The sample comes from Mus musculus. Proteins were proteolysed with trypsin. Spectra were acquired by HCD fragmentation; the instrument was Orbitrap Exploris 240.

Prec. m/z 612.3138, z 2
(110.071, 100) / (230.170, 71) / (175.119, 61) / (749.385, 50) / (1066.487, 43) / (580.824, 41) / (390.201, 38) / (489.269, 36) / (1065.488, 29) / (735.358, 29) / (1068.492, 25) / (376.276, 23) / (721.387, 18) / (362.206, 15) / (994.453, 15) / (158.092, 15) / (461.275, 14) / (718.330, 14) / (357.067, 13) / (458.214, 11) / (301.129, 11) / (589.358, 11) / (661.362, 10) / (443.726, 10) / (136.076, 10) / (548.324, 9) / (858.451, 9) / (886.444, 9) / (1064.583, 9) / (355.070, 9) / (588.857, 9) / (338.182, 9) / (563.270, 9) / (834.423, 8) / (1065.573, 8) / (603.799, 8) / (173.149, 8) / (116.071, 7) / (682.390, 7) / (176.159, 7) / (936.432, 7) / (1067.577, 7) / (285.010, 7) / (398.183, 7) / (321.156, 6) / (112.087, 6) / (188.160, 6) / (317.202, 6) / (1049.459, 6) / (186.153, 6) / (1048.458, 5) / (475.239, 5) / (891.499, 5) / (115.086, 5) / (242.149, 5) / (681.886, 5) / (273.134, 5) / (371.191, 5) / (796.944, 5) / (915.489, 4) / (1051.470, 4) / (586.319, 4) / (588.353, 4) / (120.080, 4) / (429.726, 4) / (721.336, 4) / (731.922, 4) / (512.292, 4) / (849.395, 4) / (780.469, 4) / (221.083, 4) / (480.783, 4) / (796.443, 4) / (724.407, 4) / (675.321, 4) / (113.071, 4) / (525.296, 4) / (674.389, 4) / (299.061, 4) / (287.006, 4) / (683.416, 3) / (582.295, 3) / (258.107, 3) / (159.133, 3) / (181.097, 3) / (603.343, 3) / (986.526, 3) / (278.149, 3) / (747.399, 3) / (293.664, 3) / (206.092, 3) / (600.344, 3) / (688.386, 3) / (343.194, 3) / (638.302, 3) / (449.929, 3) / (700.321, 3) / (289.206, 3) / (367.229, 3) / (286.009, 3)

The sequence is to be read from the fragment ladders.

In neutral form, the 2+ precursor at m/z 612.3138 has a mass of 1222.613 Da.

y ions read from the C-terminal end; the starting point is water plus a proton (19.018):
y1 175.119: +156.101 = R
y2 338.182: +163.063 = Y
y3 475.239: +137.057 = H
y4 638.302: +163.063 = Y
y5 735.358: +97.056 = P
y6 834.423: +99.065 = V
Subtracting the last y ion from MH+: 389.20 = C(+57.02) with the terminal +229.16

b fragments, read from the N-terminus, starting with one proton (1.007):
b1 390.201: +389.194 = C(+57.02) with the terminal +229.16
b2 489.269: +99.068 = V
b3 586.319: +97.050 = P
b4 749.385: +163.066 = Y
b5 886.444: +137.059 = H
From the end of the b ladder to the whole peptide (MH+, less water): 319.17 = possibly R + Y

The matched peptide reads [TMT6plex]-C[Carbamidomethyl]VPYHYR and has a calculated mass of 1222.612 Da.

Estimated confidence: firm, 99%
Peak assignments: 110.071: immonium H, 112.087: immonium R-NH3, 136.076: immonium Y, 158.092: y1-NH3, 175.119: y1, 230.170: whole tag, 273.134: internal-YH-CO, 301.129: internal-YH, 321.156: y2-NH3, 338.182: y2, 362.206: a1, 390.201: b1, 398.183: internal-PYH, 443.726: b5++, 458.214: y3-NH3, 461.275: a2, 475.239: y3, 489.269: b2, 586.319: b3, 603.799: parent-NH3++, 638.302: y4, 718.330: y5-NH3, 721.387: a4, 735.358: y5, 749.385: b4, 834.423: y6, 858.451: a5, 886.444: b5